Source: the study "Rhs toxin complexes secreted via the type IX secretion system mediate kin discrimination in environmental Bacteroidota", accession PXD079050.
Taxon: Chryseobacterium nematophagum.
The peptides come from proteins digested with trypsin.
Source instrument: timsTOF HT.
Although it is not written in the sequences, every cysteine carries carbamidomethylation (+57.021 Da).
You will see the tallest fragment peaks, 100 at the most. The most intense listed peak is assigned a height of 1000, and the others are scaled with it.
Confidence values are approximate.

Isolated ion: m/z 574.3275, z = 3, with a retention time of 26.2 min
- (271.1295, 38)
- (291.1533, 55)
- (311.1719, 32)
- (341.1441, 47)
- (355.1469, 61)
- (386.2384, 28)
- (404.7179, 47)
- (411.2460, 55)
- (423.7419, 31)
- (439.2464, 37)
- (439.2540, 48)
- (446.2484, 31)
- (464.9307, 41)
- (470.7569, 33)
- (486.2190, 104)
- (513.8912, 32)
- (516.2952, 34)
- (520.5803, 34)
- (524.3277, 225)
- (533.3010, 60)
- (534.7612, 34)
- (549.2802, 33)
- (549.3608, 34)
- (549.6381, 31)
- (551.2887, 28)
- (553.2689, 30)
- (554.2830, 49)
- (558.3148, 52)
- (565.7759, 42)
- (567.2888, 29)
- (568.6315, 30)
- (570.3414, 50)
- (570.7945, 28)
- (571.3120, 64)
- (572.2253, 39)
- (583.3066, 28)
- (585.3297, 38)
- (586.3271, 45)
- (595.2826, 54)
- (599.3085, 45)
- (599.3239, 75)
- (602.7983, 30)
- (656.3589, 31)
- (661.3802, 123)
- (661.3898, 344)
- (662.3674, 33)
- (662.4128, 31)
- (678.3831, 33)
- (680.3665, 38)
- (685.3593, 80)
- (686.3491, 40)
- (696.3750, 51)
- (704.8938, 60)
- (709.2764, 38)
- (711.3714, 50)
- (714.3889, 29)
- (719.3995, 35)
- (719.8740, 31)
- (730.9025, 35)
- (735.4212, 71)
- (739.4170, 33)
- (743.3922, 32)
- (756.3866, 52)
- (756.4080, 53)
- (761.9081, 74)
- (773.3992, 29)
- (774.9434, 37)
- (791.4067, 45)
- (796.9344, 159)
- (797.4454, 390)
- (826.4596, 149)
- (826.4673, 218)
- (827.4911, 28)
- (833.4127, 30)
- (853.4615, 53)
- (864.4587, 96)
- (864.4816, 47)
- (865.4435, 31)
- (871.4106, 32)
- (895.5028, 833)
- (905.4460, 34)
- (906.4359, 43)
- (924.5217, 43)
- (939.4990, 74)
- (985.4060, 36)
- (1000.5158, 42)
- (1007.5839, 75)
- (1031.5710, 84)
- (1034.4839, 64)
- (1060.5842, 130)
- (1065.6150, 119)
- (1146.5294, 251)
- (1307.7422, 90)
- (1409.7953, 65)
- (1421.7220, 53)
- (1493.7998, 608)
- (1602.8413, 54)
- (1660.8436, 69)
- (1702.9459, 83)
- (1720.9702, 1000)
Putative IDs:
- KVGEELGIPHHLVHR, probability 99%
Calculated monoisotopic mass: 1719.9533 Da
Precursor mass error: +4.3 ppm
Backbone bonds with an ion: 9 of 14
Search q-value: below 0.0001
From protein: GMP synthase [glutamine-hydrolyzing] (guaA, A0A3M7LCH9)
Observed mass: 1719.961 Da
Residues the ladder does not order: G3-E4, E5-L6, G7-I8, P9-H10, H14-R15
Assignments: y3 411.2460, y4 524.3277, y5 661.3898, y7 895.5028, y9 1065.6150, y9²⁺ 533.3010, y11 1307.7422, y13 1493.7998, y14²⁺ 796.9344, b6 656.3589, b8 826.4673, b10 1060.5842, b11²⁺ 599.3239, b13 1409.7953, parent 1720.9702